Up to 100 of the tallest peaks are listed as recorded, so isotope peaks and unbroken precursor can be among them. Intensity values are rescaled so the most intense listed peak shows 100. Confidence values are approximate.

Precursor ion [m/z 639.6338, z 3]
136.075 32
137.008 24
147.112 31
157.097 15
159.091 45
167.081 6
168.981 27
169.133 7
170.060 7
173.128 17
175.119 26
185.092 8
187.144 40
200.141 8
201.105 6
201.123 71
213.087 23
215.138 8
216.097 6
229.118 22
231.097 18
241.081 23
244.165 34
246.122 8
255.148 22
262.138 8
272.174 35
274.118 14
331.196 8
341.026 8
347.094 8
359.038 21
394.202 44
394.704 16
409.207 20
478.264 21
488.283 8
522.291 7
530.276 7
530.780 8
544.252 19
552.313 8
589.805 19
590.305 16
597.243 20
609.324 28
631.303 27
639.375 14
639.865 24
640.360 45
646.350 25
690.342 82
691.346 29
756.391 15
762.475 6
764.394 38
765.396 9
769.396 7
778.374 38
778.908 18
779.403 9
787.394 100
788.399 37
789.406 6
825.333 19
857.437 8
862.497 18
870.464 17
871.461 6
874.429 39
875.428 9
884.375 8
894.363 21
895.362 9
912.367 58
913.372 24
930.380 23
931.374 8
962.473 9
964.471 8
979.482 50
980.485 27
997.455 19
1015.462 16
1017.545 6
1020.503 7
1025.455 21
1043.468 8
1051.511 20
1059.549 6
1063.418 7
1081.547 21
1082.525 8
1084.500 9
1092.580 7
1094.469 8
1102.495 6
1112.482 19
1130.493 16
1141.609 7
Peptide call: EECPRPMSISPPDFSPK
Probability correct: 0.99
Calculated mass: 1915.8808 Da
Precursor error: -0.7 ppm
Explained intensity: 38%
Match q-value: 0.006
Labelled peaks:
| m/z | ion |
|---|---|
| 787.394 | y7 |
| 690.342 | y6 |
| 912.367 | b8-H2O |
| 394.202 | y7++ |
| 874.429 | y8 |
| 788.399 | y7 isotope |
| 244.165 | y2 |
| 147.112 | y1 |
| 691.346 | y6 isotope |
| 913.372 | b8-H2O isotope |
| 241.081 | b2-H2O |
| 930.380 | b8 |
| 478.264 | y4 |
| 1025.455 | b9-H2O |
| 597.243 | b5-H2O |
| 825.333 | b7-H2O |
| 1112.482 | b10-H2O |
| 231.097 | a2 |
| 1130.493 | b10 |
| 1015.462 | a9 |
| 394.704 | y7++ isotope |
| 157.097 | y3-H2O++ |
| 875.428 | y8 isotope |
| 1043.468 | b9 |
| 331.196 | y3 |
| 789.406 | y7 2nd isotope |
| 1102.495 | a10 |

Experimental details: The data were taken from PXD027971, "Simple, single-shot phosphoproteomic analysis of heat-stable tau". Organisms in this study: Macaca mulatta and Rattus norvegicus. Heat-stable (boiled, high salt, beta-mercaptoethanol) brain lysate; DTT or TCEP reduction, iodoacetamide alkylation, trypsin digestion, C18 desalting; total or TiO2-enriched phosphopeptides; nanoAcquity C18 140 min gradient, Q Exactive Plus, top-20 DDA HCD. Sample details: material: dorsolateral prefrontal cortex; time: 25.3 years of age; age group: aged; extract: heat-stable fraction, total lysate (unenriched). Cleavage enzyme: trypsin.